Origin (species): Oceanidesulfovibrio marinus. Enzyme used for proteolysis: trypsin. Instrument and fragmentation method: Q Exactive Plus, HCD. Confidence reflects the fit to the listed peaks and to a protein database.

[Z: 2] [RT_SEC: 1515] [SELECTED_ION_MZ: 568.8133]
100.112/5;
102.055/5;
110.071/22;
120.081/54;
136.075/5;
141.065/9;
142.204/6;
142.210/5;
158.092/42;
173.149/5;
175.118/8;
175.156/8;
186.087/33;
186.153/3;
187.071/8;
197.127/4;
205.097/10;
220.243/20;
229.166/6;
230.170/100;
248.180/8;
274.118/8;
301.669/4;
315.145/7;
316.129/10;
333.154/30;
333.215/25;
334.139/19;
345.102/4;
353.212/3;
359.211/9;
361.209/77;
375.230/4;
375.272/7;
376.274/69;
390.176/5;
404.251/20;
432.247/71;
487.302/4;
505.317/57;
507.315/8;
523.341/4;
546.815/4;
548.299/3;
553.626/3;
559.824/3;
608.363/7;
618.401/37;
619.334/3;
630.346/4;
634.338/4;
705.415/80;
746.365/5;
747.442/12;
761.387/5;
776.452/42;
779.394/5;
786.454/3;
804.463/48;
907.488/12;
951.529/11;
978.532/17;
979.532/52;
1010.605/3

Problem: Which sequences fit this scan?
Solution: {"NAFGEIEK[+229.1629]": "99%"}

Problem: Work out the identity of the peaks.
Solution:
mz,ion
230.170,tag ion
376.274,y1
505.317,y2
120.081,immonium F
804.463,y5
158.092,a2
618.401,y3
186.087,b2
333.154,b3
334.139,int(FGE)
747.442,y4
951.529,y6
316.129,b3-NH3
315.145,b3-H2O
102.055,immonium E
390.176,b4
487.302,y2-H2O
786.454,y5-H2O

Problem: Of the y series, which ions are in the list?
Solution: y1, y2, y3, y4, y5 and y6.

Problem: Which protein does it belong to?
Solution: Ribosome-recycling factor (frr, A0A6P1ZM55), residues 72 to 79.

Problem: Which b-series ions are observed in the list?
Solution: b2, b3 and b4.